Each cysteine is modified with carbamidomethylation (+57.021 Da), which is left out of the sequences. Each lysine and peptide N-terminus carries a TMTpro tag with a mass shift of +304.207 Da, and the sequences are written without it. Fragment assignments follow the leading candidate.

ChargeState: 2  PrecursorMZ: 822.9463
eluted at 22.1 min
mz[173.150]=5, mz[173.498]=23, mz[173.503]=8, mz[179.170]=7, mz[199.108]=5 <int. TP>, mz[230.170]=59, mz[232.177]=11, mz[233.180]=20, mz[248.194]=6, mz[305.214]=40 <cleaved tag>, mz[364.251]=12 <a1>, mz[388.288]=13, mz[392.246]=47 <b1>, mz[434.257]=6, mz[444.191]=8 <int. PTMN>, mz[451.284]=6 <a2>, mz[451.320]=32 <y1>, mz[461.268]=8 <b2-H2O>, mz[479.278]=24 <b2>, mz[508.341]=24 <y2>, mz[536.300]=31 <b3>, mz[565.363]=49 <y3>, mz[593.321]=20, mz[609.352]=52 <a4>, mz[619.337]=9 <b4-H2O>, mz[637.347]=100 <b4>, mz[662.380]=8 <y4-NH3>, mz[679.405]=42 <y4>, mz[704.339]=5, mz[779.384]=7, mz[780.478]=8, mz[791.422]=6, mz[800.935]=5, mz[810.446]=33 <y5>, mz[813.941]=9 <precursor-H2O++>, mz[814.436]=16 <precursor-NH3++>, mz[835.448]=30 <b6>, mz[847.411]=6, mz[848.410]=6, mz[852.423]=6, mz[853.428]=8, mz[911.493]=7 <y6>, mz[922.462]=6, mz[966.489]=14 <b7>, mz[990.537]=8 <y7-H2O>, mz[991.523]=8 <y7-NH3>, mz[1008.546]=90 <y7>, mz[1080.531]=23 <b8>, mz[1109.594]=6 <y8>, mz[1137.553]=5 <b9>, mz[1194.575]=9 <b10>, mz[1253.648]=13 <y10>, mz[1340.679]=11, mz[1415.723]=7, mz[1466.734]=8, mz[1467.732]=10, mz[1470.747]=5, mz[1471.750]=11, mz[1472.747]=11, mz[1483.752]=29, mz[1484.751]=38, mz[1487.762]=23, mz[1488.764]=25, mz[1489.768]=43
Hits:
1) SSGTPTMNGGK: 0.99
Mods: only the fixed ones
Molecular formula: C56[13C]14H119N15[15N]4O23S
Source protein: Fibroblast growth factor 12 (Fgf12, P61150)
Observed mass: 1643.878 Da

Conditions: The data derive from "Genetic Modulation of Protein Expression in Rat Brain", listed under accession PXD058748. Species sampled: Rattus norvegicus. Sample conditions: material: whole brain. Digestion was done with trypsin. Instrument: Orbitrap Fusion, HCD.